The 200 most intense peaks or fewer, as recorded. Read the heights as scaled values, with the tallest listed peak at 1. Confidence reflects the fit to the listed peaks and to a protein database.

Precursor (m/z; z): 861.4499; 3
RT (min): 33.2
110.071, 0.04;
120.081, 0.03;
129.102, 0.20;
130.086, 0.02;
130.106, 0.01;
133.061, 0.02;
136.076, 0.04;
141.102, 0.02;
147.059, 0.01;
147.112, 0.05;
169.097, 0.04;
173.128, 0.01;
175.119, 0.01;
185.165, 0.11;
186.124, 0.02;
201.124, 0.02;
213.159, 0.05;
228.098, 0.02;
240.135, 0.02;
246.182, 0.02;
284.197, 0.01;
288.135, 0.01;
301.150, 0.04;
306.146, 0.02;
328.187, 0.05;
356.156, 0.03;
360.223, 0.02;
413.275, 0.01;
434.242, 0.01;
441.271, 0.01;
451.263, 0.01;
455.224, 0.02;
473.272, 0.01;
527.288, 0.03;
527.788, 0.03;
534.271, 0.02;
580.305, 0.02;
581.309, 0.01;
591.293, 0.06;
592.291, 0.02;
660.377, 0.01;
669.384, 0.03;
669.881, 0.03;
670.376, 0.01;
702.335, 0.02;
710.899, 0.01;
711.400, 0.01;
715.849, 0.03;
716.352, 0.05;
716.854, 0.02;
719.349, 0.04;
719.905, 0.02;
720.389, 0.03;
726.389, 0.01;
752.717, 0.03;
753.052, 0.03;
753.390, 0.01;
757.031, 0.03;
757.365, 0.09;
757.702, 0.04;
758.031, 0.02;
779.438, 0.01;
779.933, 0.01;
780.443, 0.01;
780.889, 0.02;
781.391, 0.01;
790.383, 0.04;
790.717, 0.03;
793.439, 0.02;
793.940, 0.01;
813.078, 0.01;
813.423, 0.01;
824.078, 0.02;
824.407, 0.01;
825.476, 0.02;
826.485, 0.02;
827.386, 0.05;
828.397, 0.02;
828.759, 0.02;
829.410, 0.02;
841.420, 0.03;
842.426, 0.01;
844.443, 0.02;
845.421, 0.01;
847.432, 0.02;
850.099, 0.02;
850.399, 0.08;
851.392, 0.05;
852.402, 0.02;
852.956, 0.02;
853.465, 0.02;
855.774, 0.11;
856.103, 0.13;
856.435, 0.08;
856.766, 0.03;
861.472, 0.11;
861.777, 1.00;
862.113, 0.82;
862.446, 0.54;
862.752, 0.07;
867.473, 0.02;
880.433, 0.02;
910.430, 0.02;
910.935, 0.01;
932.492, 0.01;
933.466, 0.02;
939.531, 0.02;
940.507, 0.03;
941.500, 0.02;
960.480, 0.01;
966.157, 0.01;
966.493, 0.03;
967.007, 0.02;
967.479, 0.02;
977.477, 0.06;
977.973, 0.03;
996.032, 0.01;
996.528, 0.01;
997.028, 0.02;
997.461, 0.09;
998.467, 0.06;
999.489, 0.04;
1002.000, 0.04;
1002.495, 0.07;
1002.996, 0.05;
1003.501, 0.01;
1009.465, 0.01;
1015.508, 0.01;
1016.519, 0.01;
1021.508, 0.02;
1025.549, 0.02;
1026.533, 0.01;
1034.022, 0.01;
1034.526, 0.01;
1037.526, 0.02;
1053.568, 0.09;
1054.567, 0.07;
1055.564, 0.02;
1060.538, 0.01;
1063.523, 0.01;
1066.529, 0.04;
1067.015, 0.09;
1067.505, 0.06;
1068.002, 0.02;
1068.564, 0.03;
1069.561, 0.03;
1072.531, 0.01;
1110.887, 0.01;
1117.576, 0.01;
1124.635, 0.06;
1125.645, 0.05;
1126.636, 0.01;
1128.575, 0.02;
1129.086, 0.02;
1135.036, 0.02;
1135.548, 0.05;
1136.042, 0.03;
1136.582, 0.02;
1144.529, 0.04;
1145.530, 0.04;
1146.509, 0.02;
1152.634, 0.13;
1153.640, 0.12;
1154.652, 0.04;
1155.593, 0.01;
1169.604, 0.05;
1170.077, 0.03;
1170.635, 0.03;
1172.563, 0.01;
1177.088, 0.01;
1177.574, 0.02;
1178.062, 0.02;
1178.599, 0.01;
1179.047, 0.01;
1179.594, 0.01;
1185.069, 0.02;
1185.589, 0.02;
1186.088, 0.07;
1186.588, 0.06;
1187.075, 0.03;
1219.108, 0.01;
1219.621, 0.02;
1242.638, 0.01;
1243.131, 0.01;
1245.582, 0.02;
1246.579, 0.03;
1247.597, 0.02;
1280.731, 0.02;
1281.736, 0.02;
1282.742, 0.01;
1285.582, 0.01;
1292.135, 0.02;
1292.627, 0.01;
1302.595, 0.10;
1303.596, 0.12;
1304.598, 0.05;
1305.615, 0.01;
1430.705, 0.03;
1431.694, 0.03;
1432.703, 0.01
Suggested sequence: VLDILRDNNVKGTFFMQGC(pam)NVK
Match probability: 0.90
Alternatives: -
PTMs: propionamide on C19
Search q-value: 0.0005
Organism: Akkermansia muciniphila
Fragment assignments:
* 120.081 = Imm-F
* 129.102 = y1-H2O
* 130.086 = y1-NH3
* 130.106 = y1-H2O 13C
* 147.112 = y1
* 185.165 = a2
* 213.159 = b2
* 246.182 = y2
* 288.135 = int GTF-H2O
* 306.146 = int GTF
* 328.187 = b3
* 360.223 = y3
* 413.275 = a4
* 434.242 = int KGTF
* 441.271 = b4
* 527.288 = b9^2
* 527.788 = b9^2 13C
* 534.271 = y4
* 591.293 = y5
* 592.291 = y5 13C
* 660.377 = b12-H2O^2
* 669.384 = b12^2
* 669.881 = b12^2 13C
* 710.899 = b13-H2O^2
* 711.400 = b13-NH3^2
* 715.849 = y12^2
* 716.352 = y12^2 13C
* 716.854 = y12^2 13C2
* 719.349 = y6
* 719.905 = b13^2
* 793.439 = b14^2
* 793.940 = b14^2 13C
* 825.476 = b7
* 826.485 = b7 13C
* 850.399 = y7
* 855.774 = precursor-NH3^3
* 856.103 = precursor-NH3^3 13C
* 856.435 = precursor-NH3^3 13C2
* 856.766 = precursor-NH3^3 13C3
* 932.492 = b16^2
* 939.531 = b8
* 997.461 = y8
* 998.467 = y8 13C
* 1053.568 = b9
* 1054.567 = b9 13C
* 1055.564 = b9 13C2
* 1144.529 = y9
* 1145.530 = y9 13C
* 1152.634 = b10
* 1153.640 = b10 13C
* 1154.652 = b10 13C2
* 1177.088 = y20-NH3^2
* 1185.589 = y20^2
* 1245.582 = y10
* 1246.579 = y10 13C
* 1280.731 = b11
* 1281.736 = b11 13C
* 1282.742 = b11 13C2
* 1285.582 = y11-NH3
* 1302.595 = y11
* 1303.596 = y11 13C
* 1304.598 = y11 13C2
* 1430.705 = y12

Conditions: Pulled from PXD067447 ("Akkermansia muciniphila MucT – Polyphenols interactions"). Organism of origin: Akkermansia muciniphila ATCC BAA-835. Experimental condition: strain: MucT (ATCC BAA-835); material: cells; medium: basal medium; treatment: vehicle control; time: 12 h. The protein sample was treated with trypsin for digestion. MS instrument: Orbitrap Exploris 480 | fragmentation: HCD.